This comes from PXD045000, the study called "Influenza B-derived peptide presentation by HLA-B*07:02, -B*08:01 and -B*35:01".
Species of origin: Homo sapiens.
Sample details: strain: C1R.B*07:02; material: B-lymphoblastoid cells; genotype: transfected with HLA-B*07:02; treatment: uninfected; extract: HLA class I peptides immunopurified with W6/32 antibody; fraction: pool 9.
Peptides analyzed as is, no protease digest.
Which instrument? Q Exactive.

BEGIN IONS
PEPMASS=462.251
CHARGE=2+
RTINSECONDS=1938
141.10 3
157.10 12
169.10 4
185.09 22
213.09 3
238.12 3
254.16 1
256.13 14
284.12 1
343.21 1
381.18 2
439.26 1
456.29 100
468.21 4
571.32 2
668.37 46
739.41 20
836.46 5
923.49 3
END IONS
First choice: SPAPDLAPR
Confidence in the match: 65%
Other possibilities: SPAPDPRAL, 25%
Peak annotations, assuming the first: internal PA-CO 141.10, a2 157.10, internal PA 169.10, b2 185.09, internal PD 213.09, b3-H2O 238.12, y2-H2O 254.16, b3 256.13, internal APD 284.12, y3 343.21, internal PAPD 381.18, y4-NH3 439.26, y4 456.29, b5 468.21, y5 571.32, y6 668.37, y7 739.41, y8 836.46, precursor 923.49